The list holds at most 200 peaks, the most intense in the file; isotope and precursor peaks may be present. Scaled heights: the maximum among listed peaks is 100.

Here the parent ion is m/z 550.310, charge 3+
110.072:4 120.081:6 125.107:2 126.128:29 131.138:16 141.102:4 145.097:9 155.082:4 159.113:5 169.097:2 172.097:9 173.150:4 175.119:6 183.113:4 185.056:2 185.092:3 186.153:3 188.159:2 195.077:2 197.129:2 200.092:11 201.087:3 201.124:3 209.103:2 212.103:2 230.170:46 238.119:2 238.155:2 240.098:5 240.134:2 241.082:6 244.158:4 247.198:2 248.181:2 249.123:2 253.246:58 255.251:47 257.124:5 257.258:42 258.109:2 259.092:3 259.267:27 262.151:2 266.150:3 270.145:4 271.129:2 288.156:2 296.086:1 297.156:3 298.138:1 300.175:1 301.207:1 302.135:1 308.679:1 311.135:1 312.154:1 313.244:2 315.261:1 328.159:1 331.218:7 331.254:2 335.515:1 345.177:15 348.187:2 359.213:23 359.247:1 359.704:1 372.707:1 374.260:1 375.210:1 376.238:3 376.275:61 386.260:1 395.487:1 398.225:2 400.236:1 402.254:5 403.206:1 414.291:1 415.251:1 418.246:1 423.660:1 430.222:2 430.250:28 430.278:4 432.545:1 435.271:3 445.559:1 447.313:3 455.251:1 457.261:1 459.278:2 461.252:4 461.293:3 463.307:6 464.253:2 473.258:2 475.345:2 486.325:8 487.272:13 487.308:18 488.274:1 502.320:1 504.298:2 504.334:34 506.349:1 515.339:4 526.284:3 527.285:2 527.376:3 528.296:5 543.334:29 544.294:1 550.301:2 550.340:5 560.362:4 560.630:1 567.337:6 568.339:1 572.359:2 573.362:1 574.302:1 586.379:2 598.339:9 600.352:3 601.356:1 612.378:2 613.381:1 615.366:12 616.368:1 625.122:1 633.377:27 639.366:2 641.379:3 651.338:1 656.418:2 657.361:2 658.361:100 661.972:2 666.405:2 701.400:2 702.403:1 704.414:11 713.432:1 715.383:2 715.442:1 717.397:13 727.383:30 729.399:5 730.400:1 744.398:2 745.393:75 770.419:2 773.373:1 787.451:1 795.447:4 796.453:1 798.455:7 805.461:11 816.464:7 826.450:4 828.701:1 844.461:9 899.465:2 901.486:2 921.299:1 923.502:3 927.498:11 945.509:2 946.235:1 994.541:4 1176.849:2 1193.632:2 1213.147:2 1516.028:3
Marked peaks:
reporter 126.13
reporter 131.14
internal-VT-H2O 183.11
internal-AE 201.09
internal-VT 201.12
tag ion 230.17
internal-EQ-H2O 240.10
y2-NH3++ 244.16
internal-EQ 258.11
internal-SVT-H2O 270.15
internal-SVT 288.16
internal-DSV 302.14
y3-NH3++ 308.68
a1 331.22
b1 359.21
y1-NH3 359.25
y1 376.28
a2 402.25
b2 430.25
y2-H2O 486.33
y2-NH3 487.31
y2 504.33
a3 515.34
b3 543.33
y3-H2O 615.37
y3-H2O 13C 616.37
y3 633.38
b4 658.36
y4 704.41
a5 717.40
b5-H2O 727.38
b5 745.39
y5-H2O 787.45
y5 805.46
a6 816.46
b6-H2O 826.45
b6 844.46
b7-H2O 927.50
b7 945.51
Best candidate: (tmt)-EALDSVTAEQK(tmt) [firm]
Elemental formula: C65[13C]8H123N15[15N]2O25 | Calculated monoisotopic mass: 1647.9085 Da | Intensity explained: 56% | Backbone bonds with an ion: 10 of 10 | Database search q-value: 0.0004 | Organism: Pisum sativum | Order not shown by the fragments: none

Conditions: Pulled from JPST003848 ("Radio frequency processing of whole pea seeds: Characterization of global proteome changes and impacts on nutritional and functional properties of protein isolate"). Organism: Lathyrus oleraceus subsp. oleraceus. Recorded for this sample: material: seed protein isolate. The digest was prepared with trypsin. Data acquired on Q Exactive.